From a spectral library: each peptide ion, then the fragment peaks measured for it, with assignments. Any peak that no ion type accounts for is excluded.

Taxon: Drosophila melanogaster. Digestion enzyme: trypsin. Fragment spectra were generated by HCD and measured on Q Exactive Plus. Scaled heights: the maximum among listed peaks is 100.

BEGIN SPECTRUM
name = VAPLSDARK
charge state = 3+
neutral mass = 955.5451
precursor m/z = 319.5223
#Ion m/z	INTENSITY	assignment
70.066	55	imm P
72.082	63	imm V
74.061	6	y1++
84.081	17	imm K-NH3
86.097	100	imm L/I
88.040	3	imm D
129.102	22	y1-H2O
141.102	5	int AP-CO
143.118	37	a2
147.113	5	y1
159.077	6	int DA-CO
169.098	4	int AP
171.113	17	b2
183.149	24	int PL-CO
187.071	7	int DA
187.629	13	y3++
211.144	8	int PL
262.821	13	y7+++
345.201	6	y6++
374.251	11	y3
393.727	30	y7++
413.202	4	int PLSD
429.246	6	y8++
576.310	24	y5
689.395	10	y6
END SPECTRUM
Assignment confidence: confident

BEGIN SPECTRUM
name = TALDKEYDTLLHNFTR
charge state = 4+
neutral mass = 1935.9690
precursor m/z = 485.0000
#Ion m/z	INTENSITY	assignment
136.076	22	imm Y
145.097	100	a2
155.082	5	b2-H2O
157.134	18	int AL-CO
158.093	5	y1-NH3
173.092	40	b2
175.119	25	y1
185.129	8	int AL
187.144	6	int TL-CO
201.124	10	int LD-CO
215.139	9	int TL
229.119	7	int LD
244.129	13	int DK
276.167	6	y2
337.672	40	y5++
373.173	6	int DKE
394.214	18	y6++
423.236	8	y3
450.756	8	y7++
501.282	14	y8++
512.933	20	y12+++
537.279	45	y4
551.276	23	y13+++
558.794	11	y9++
588.969	35	y14+++
589.304	45	y14+++ 13C
612.648	22	y15+++
612.983	29	y15+++ 13C
631.321	7	y10-H2O++
640.325	28	y10++
674.338	60	y5
695.843	13	y11-H2O++
704.846	32	y11++
768.893	12	y12++
787.422	39	y6
826.407	17	y13++
900.506	7	y7
936.431	5	b8
1001.550	5	y8
END SPECTRUM
Assignment confidence: confident

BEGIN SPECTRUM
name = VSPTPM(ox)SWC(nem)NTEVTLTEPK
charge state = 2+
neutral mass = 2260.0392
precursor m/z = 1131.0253
#Ion m/z	INTENSITY	assignment
171.113	5	int PT-CO
181.098	4	int PT-H2O
199.108	12	int PT
226.155	4	y2-H2O
244.166	28	y2
245.096	9	int PM(ox)
266.150	4	b3-H2O
332.127	4	int PM(ox)S
355.198	5	y3-H2O
367.198	4	b4-H2O
373.209	4	y3
385.209	5	b4
443.196	5	int PTPM(ox)
474.256	6	y4
587.339	5	y5
688.388	11	y6
787.456	3	y7
906.926	16	y15-CH4SO++
916.502	3	y8
929.918	5	y15-H2O++
938.926	100	y15++
989.451	5	y16++
1005.979	8	y17-CH4SO++
1017.547	4	y9
1028.972	12	y17-H2O++
1037.977	38	y17++
1081.492	7	y18++
1359.646	18	y11
1545.721	9	y12
1632.760	15	y13
1812.855	5	y15-CH4SO
1876.842	22	y15
END SPECTRUM
Assignment confidence: confident